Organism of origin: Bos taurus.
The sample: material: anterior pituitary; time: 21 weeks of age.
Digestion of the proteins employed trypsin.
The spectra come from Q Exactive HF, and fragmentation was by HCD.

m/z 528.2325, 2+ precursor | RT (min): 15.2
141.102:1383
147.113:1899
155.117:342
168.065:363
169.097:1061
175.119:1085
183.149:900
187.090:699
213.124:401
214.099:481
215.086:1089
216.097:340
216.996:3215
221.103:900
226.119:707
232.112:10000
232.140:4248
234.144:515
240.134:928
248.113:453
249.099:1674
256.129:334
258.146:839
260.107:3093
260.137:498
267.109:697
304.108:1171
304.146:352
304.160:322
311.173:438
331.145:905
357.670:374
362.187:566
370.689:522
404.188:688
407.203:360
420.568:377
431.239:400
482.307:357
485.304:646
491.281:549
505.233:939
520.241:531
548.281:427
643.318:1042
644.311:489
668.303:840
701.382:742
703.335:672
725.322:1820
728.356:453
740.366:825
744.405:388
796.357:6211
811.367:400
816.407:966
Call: C[+57.0215]VAGYTGN[+0.9840]GR (very strong, 99%)
Formula: C42H66N14O16S | Bond coverage: 7 of 9 | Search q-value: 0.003 | Protein: Nidogen-1 (NID1, A6QNS6) | Measured neutral mass: 1054.450 Da
Marked peaks:
175.119,y1+
232.112,a2+
232.140,y2+
260.107,b2+
331.145,b3+
404.188,y4+
505.233,y5+
668.303,y6+
725.322,y7+
796.357,y8+